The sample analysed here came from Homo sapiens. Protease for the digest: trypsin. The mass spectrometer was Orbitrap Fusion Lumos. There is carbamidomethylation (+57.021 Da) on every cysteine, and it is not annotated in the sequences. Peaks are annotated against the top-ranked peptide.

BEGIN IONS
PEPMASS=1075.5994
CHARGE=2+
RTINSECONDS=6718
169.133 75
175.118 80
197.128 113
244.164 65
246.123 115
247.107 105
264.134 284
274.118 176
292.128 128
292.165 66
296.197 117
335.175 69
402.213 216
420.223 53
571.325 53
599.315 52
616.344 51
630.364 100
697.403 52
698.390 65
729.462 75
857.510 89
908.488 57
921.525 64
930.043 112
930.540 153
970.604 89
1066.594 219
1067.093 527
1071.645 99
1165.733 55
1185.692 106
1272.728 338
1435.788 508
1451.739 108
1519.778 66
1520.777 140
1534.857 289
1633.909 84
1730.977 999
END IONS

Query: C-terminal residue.
That is arginine (R).

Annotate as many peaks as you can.
169.13 is PV-CO internal; 175.12 is y(1); 197.13 is PV internal; 264.13 is a(2); 274.12 is b(2)-H2O; 292.13 is b(2); 292.17 is YK internal; 296.20 is PVV internal; 402.21 is b(3)-H2O; 420.22 is b(3); 599.32 is b(5)-NH3; 616.34 is b(5); 697.40 is b(6)-H2O; 698.39 is b(6)-NH3; 729.46 is y(7); 857.51 is y(8); 921.53 is y(17)-NH3^2; 930.04 is y(17)^2; 930.54 is y(17)^2 13C; 970.60 is y(9); 1066.59 is parent-H2O^2; 1067.09 is parent-NH3^2; 1071.65 is y(10); 1185.69 is y(11); 1272.73 is y(12); 1435.79 is y(13); 1534.86 is y(14); 1633.91 is y(15); 1730.98 is y(16)

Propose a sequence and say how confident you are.
QYKPVVYSNTIQSLAAIVR 99%

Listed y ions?
y1, y7, y8, y9, y10, y11, y12, y13, y14, y15, y16 and y17.